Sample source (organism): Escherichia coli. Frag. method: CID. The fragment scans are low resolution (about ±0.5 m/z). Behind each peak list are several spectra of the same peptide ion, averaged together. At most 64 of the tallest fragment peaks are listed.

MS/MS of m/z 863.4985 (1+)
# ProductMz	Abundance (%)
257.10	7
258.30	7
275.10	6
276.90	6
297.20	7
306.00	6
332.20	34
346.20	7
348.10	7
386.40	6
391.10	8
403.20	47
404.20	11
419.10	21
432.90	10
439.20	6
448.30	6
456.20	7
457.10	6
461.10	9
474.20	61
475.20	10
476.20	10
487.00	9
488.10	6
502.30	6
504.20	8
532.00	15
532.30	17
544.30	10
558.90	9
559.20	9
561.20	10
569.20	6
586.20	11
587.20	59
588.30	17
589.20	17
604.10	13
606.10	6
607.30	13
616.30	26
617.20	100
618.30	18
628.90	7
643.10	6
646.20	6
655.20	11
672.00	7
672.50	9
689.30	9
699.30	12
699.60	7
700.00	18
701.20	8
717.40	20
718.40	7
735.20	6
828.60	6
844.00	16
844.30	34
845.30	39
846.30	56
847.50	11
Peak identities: 332.20 y3, 403.20 y4, 474.20 y5, 587.20 y6, 461.10 b4, 532.30 b5, 717.40 b7, 699.30 b7-18, 504.20 a5, 561.20 a6, 689.30 a7, 845.30 parent-18, 404.20 y4+i, 475.20 y5+i, 588.30 y6+i, 718.40 b7+i
Rank 1: YLIAAGQK (99%)
Mods: none
Explained intensity: 38%
Cleavages seen: 5 of 7
Protein's organism: Escherichia coli